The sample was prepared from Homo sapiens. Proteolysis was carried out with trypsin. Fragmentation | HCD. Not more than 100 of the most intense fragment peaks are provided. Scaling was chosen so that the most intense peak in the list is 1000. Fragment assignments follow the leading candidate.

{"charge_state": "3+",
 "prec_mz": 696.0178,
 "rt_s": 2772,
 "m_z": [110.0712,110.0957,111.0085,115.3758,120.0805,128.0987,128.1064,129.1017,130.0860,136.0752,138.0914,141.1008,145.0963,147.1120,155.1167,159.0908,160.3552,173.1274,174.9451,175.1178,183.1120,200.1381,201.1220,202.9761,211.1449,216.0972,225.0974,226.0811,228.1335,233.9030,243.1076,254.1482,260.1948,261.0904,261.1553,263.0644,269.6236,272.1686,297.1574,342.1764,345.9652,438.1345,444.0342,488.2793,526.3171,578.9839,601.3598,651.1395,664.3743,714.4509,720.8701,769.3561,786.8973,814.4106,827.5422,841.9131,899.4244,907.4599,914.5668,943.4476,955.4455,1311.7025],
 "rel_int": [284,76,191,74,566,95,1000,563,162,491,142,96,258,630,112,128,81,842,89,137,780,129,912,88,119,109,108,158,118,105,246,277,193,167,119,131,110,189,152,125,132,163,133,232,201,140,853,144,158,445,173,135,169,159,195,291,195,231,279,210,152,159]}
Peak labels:
| m/z | ion |
|---|---|
| 110.07 | imm H |
| 129.10 | y1-H2O |
| 130.09 | y1-NH3 |
| 147.11 | y1 |
| 173.13 | a2 |
| 183.11 | b2-H2O |
| 200.14 | internal LN-CO |
| 201.12 | b2 |
| 225.10 | internal HS |
| 228.13 | internal LN |
| 243.11 | internal NQ |
| 254.15 | b3-H2O |
| 260.19 | y2 |
| 261.09 | internal ME |
| 342.18 | internal LNN |
| 488.28 | y4 |
| 526.32 | y9++ |
| 601.36 | y5 |
| 714.45 | y6 |
| 720.87 | y12++ |
| 827.54 | y7 |
| 841.91 | y14-NH3++ |
| 907.46 | y15++ |
| 914.57 | y8 |
| 1311.70 | y11 |
Assignment: VTANQMEMEHSLILNNLK picked at isotope +1
Match probability: 0.90
Molecular formula: C88H149N25O29S2 | Cleavages seen: 12 of 17 | Protein match: Divergent protein kinase domain 1A (DIPK1A, Q5T7M9) | Residues: 398-415 | Taxon: Homo sapiens | Precursor neutral mass: 2085.032 Da (M+1 peak) | Residues the ladder does not order: V1-T2, N4-M6, M8-E9